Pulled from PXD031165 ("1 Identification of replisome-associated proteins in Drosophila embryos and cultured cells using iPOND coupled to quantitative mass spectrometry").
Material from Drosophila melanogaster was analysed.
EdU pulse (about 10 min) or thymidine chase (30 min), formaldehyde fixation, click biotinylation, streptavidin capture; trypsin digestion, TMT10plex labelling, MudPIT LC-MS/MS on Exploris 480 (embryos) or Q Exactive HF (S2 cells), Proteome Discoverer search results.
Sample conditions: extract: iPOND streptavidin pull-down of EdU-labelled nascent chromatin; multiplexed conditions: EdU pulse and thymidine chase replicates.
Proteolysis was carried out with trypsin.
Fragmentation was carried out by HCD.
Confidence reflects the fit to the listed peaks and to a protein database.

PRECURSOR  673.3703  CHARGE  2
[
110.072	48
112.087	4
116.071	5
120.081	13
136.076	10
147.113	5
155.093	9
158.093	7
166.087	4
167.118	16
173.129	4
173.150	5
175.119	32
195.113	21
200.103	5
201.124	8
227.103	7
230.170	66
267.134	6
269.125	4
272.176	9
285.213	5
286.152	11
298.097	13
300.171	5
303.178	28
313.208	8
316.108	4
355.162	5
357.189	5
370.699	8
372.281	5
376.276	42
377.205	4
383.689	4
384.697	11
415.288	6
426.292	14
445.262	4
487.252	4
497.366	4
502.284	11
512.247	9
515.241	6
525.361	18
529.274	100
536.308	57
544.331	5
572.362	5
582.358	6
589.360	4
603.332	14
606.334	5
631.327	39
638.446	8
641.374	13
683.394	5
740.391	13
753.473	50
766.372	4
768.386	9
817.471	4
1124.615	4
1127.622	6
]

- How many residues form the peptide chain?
  Residue count: 9.

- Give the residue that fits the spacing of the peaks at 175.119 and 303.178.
  Gap of 128.059 observed, consistent with residue mass 128.059 for glutamine (Q).

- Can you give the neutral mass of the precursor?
  By the relation M = (m/z − 1.00728) × 2, M is 1344.726 Da.

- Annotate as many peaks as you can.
  y1 at 175.12, y2 at 303.18, y4 at 529.27, b1 at 377.21, b3 at 589.36, b5 at 817.47, y1-NH3 at 158.09, y2-NH3 at 286.15, y4-NH3 at 512.25, b2-CH4SO at 426.29, b3-CH4SO at 525.36, b4-CH4SO at 638.45, b5-CH4SO at 753.47, precursor-CH4SO(2+) at 641.37, int(PEQ) at 355.16, imm(R-NH3) at 112.09, whole tag at 230.17

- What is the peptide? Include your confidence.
  (+229.16)-M(+15.99)LVIDPEQR
Match confidence: very strong
Other possibilities: nothing close

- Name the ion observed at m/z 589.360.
  The ion observed at m/z 589.360 is b3. It represents the first 3 residues (MLV), charge 1+.

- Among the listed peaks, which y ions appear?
  y1, y2 and y4.

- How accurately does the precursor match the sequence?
  Calculated m/z 673.3710 implies an error of -1.0 ppm.

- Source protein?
  Stress-activated protein kinase JNK (bsk, P92208), residues 300 to 308.